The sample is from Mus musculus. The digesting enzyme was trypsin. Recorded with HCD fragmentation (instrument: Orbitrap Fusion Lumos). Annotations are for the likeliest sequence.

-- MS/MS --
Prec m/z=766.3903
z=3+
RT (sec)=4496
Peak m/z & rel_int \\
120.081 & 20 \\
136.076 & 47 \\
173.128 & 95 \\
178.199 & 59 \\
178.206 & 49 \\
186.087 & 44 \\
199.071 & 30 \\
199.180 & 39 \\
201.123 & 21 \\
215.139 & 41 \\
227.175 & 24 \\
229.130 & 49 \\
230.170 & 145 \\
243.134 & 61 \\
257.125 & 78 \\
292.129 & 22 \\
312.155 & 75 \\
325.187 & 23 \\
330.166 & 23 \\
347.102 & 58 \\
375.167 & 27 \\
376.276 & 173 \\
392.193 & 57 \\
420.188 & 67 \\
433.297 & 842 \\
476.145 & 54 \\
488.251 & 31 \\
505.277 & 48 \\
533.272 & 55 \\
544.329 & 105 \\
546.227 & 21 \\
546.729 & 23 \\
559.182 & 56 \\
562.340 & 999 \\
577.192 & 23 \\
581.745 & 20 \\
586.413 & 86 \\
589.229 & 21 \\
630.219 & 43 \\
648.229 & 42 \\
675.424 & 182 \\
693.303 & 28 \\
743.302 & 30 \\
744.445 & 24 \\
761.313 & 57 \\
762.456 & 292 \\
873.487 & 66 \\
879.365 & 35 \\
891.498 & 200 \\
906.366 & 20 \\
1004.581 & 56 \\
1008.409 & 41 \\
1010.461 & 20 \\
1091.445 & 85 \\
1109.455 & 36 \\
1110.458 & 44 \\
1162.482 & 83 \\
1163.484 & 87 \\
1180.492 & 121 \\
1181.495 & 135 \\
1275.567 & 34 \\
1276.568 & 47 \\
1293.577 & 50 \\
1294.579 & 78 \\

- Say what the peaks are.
  376.28 → y1+ +K[TMT6plex]
433.30 → y2+ +G
562.34 → y3+ +E
675.42 → y4+ +I
762.46 → y5+ +S
891.50 → y6+ +E
1004.58 → y7+ +I
186.09 → b3+ +GAG
257.13 → b4+ +A
420.19 → b5+ +Y
533.27 → b6+ +I
693.30 → b7+ +C[Carbamidomethyl]
879.37 → b9+ +GE
1008.41 → b10+ +E
1109.46 → b11+ +T
1180.49 → b12+ +A
1293.58 → b13+ +L
544.33 → y3-H2O+
744.45 → y5-H2O+
873.49 → y6-H2O+
1091.45 → b11-H2O+
1162.48 → b12-H2O+
1275.57 → b13-H2O+
229.13 → a4+
392.19 → a5+
505.28 → a6+
173.13 → int(SI-CO)
199.18 → int(LI-CO)
201.12 → int(SI)
215.14 → int(IE-CO)
227.18 → int(LI)
243.13 → int(IE)
292.13 → int(GAY)
312.16 → int(IES-H2O)
330.17 → int(IES)
347.10 → int(C[Carbamidomethyl]GE)
476.15 → int(C[Carbamidomethyl]GEE)
136.08 → Imm-Y
230.17 → whole tag
1110.46 → b11+ isotope
1163.48 → b12-H2O+ isotope
1181.50 → b12+ isotope
1276.57 → b13-H2O+ isotope
1294.58 → b13+ isotope

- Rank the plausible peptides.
  GAGAYIC[Carbamidomethyl]GEETALIESIEGK[TMT6plex]
Est. probability: 99%